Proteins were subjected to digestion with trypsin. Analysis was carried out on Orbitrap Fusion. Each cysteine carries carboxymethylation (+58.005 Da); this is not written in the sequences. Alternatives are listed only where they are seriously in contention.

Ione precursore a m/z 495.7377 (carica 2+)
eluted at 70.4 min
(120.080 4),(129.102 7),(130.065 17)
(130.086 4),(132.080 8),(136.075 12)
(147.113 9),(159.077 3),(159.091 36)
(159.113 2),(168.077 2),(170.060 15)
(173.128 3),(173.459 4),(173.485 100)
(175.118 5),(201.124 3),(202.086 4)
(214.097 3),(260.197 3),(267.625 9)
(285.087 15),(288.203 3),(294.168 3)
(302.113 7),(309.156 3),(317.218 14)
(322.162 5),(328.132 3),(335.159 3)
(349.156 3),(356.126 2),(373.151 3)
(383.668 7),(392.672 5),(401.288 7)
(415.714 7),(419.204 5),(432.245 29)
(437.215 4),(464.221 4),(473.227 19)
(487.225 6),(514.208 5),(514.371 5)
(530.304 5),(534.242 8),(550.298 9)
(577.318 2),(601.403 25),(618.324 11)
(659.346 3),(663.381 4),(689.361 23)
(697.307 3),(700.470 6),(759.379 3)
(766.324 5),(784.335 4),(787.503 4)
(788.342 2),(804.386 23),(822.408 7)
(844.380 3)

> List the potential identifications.
WDAWN[Deamidated]GLK
Confidence: 99%

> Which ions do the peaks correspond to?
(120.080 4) ?,(129.102 7) y1-H2O,(130.065 17) ?
(130.086 4) y1-NH3,(132.080 8) ?,(136.075 12) ?
(147.113 9) y1,(159.077 3) ?,(159.091 36) Imm-W
(159.113 2) ?,(168.077 2) ?,(170.060 15) ?
(173.128 3) ?,(173.459 4) ?,(173.485 100) ?
(175.118 5) ?,(201.124 3) ?,(202.086 4) ?
(214.097 3) ?,(260.197 3) y2,(267.625 9) ?
(285.087 15) ?,(288.203 3) ?,(294.168 3) ?
(302.113 7) b2,(309.156 3) ?,(317.218 14) y3
(322.162 5) ?,(328.132 3) ?,(335.159 3) ?
(349.156 3) ?,(356.126 2) ?,(373.151 3) b3
(383.668 7) ?,(392.672 5) ?,(401.288 7) ?
(415.714 7) ?,(419.204 5) ?,(432.245 29) y4
(437.215 4) ?,(464.221 4) ?,(473.227 19) ?
(487.225 6) p-NH3^2+,(514.208 5) ?,(514.371 5) ?
(530.304 5) ?,(534.242 8) ?,(550.298 9) ?
(577.318 2) ?,(601.403 25) ?,(618.324 11) y5
(659.346 3) ?,(663.381 4) ?,(689.361 23) y6
(697.307 3) ?,(700.470 6) ?,(759.379 3) ?
(766.324 5) ?,(784.335 4) ?,(787.503 4) ?
(788.342 2) ?,(804.386 23) y7,(822.408 7) ?
(844.380 3) ?

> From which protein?
Acyl-CoA-binding protein (DBI, P12026), residues 56 to 63; the same sequence is also encoded elsewhere (other genes: 2).

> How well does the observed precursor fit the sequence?
The m/z should be 495.7376 in theory, so the error is +0.2 ppm.